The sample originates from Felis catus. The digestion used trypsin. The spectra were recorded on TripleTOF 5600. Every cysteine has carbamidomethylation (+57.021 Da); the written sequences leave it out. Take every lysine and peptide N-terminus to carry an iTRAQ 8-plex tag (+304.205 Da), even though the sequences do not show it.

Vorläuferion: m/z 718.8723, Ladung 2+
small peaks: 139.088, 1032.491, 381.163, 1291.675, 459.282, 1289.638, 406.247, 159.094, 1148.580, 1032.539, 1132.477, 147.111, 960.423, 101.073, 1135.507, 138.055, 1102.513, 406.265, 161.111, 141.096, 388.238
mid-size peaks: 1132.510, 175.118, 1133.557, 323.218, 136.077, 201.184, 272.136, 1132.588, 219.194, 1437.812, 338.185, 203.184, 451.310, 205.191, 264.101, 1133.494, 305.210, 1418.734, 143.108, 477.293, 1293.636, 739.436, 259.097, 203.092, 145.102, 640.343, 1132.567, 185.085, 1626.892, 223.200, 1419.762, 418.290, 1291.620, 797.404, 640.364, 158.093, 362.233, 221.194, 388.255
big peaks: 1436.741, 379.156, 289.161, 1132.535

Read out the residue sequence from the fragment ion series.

At charge 2+, a precursor m/z of 718.8723 gives a neutral mass of 1435.730 Da.

y fragments, read from the C-terminus, starting with one water and one proton (19.018):
y1 175.118: +156.100 = R
y2 289.161: +114.043 = N
y? 797.404: +508.243 = a gap that this step does not resolve
Interval from the last y ion to the full peptide (MH+): 639.33 = a gap that this step does not resolve

The b-ion series, read from the N-terminus, with a start of 1.007 (one proton):
b1 406.265: +405.258 = T with the terminal +304.21
b2 477.293: +71.028 = A
b3 640.364: +163.071 = Y
b4 739.436: +99.072 = V
b? 1148.580: +409.144 = a gap that this step does not resolve
Remainder from the last b ion to MH+ minus water: 270.15 = perhaps N + R (order unknown)

So far the sequence reads TAYV{409.144}NR, with masses in place of the unread parts.

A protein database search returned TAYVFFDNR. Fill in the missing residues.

409.144 Da is FFD, whose residues add up to 409.164.
Total: 1435.740 Da calculated, 1435.730 Da from the precursor.

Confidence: 99%
Assignments:
imm. Y: 136.077
y1-NH3: 158.093
y1: 175.118
y2-NH3: 272.136
y2: 289.161
cleaved tag: 305.210
b1: 406.265
b2-H2O: 459.282
b2: 477.293
b3: 640.364
b4: 739.436
y6: 797.404
b7: 1148.580
p: 1436.741